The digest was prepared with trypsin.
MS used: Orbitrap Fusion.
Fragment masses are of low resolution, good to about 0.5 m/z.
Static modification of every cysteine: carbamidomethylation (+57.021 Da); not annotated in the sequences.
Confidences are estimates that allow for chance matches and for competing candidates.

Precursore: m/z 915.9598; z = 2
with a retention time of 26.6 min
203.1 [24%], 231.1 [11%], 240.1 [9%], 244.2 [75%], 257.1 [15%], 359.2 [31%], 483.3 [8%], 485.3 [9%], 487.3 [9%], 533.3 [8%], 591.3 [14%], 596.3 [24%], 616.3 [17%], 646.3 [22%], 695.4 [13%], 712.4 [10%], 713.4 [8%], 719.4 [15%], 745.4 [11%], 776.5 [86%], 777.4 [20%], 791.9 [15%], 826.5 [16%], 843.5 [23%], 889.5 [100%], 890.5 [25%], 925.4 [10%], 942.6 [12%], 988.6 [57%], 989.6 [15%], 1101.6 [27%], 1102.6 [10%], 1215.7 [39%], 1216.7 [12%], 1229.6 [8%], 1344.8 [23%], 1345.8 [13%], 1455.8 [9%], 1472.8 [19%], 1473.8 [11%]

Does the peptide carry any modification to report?
None.

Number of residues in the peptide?
Number of residues: 17.

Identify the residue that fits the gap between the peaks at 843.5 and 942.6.
Gap 99.1: valine (V), residue mass 99.1.

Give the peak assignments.
889.5 (y9+) | 776.5 (y8+) | 244.2 (y2+) | 988.6 (y10+) | 1215.7 (y12+) | 359.2 (y3+ or b3+) | 1101.6 (y11+) | 890.5 (y9+ isotope) | 203.1 (a2+) | 1344.8 (y13+) | 843.5 (b7+) | 777.4 (y8+ isotope) | 1472.8 (y14+ or b14+) | 616.3 (b5+) | 826.5 (b7-NH3+) | 719.4 (y7+) | 791.9 (y15-H2O++) | 989.6 (y10+ isotope) | 591.3 (y5+) | 1345.8 (y13+ isotope) | 1216.7 (y12+ isotope) | 942.6 (b8+) | 231.1 (b2+) | 925.4 (b8-NH3+) | 712.4 (b6-H2O+) | 1102.6 (y11+ isotope) | 487.3 (b4+) | 1455.8 (b14-NH3+ or y14-NH3+)

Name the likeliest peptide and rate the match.
MVQQENLVIGGAMTDPK
Match confidence: firm

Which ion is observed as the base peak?
m/z 889.5 corresponds to y9+, i.e. the last 9 residues (IGGAMTDPK), charge 1+.